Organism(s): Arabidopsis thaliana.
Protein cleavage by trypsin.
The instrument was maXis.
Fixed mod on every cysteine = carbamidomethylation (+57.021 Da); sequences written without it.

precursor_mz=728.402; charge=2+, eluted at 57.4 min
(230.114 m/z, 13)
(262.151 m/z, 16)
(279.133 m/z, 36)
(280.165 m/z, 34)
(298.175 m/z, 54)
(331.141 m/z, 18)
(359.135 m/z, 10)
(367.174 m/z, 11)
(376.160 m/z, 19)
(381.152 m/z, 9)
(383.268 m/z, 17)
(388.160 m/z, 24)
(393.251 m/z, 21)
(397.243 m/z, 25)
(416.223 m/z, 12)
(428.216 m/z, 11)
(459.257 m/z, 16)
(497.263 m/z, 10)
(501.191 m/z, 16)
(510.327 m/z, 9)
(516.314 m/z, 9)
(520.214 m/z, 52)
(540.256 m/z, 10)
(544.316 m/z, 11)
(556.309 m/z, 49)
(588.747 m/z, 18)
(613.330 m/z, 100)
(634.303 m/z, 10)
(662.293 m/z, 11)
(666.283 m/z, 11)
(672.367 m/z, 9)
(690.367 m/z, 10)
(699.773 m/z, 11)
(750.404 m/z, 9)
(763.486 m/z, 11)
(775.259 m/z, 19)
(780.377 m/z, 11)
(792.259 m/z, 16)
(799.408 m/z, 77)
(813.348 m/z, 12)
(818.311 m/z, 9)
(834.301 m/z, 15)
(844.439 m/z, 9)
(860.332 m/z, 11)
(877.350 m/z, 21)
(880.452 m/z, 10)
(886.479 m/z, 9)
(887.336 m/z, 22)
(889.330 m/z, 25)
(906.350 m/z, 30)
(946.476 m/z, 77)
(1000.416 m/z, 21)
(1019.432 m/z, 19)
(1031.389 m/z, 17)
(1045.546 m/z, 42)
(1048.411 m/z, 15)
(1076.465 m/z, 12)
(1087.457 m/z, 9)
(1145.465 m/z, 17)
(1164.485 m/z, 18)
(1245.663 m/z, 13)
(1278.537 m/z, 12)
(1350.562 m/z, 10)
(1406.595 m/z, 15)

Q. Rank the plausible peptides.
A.
* LPSIVFWGPPGTGK - near certain, 99%

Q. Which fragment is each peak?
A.
b(3)-H2O: 280.165
b(3): 298.175
b(4)-H2O: 393.251
internal-PSIV: 397.243
y(5): 459.257
b(5): 510.327
internal-PSIVF: 544.316
y(6): 556.309
y(7): 613.330
y(8): 799.408
y(9): 946.476
y(10): 1045.546
y(12): 1245.663

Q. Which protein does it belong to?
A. AAA-type ATPase family protein (At1g24290, O48696), residues 137 to 150; it is shared, with other genes numbering 4.